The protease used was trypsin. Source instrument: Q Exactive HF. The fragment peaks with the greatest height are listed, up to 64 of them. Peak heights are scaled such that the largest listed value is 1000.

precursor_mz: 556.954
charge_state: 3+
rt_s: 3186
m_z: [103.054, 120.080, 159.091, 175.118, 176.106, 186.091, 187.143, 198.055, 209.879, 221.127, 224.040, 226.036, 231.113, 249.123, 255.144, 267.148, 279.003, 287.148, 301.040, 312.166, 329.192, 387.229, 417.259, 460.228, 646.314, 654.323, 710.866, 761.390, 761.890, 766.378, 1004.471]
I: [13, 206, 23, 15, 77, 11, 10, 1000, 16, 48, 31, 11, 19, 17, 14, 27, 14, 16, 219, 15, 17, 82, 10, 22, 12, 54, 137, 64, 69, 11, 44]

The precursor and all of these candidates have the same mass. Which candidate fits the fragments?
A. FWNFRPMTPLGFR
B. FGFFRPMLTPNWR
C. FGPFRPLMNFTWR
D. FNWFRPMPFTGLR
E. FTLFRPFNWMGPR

It's E: FTLFRPFNWMGPR. Matches among the b and y ions: 2 for A, 2 for B, 2 for C, 2 for D and 9 for E.

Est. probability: 99%
Assignments:
m/z 120.080: immonium F
m/z 159.091: immonium W
m/z 175.118: y1
m/z 221.127: a2
m/z 231.113: b2-18
m/z 249.123: b2
m/z 255.144: y2-17
m/z 312.166: y3-17
m/z 329.192: y3
m/z 417.259: internal-LFR
m/z 460.228: y4
m/z 646.314: y5
m/z 654.323: y10^2
m/z 710.866: y11^2
m/z 761.390: y12^2
m/z 761.890: y12^2 isotope
m/z 1004.471: y8